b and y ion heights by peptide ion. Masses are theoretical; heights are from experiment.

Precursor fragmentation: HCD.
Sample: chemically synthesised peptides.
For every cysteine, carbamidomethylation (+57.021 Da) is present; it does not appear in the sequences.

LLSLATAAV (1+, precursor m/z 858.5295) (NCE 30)
118.086 39 y1
189.123 221 y2
227.175 545 b2
260.160 65 y3
314.207 999 b3
361.208 156 y4
427.292 182 b4
432.245 130 y5
498.329 376 b5
599.376 221 b6
670.413 246 b7
741.451 208 b8

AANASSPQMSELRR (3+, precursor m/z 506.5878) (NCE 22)
143.081 190 b2
257.124 120 b3
328.162 80 b4
415.194 10 b5
508.769 120 y8 2+
552.285 230 y9 2+
595.801 809 y10 2+
631.320 440 y11 2+
688.341 999 y12 2+
723.860 50 y13 2+

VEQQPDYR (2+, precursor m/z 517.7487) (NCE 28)
175.119 40 y1
229.118 420 b2
275.635 110 y4 2+
338.182 509 y2
339.664 10 y5 2+
357.177 210 b3
403.693 190 y6 2+
453.209 40 y3
468.215 60 y7 2+
485.235 140 b4
550.262 999 y4
678.321 380 y5
697.315 20 b6
806.379 669 y6
935.422 120 y7

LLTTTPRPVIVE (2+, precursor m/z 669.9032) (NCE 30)
148.060 394 y1
227.175 815 b2
247.129 683 y2
328.223 210 b3
360.213 26 y3
429.271 26 b4
490.300 26 b9 2+
530.318 26 b5
556.334 26 y5
783.472 53 b7
809.488 999 y7
910.536 315 y8
979.594 158 b9
1011.583 394 y9
1092.678 447 b10
1112.631 973 y10
1191.746 105 b11
1225.715 53 y11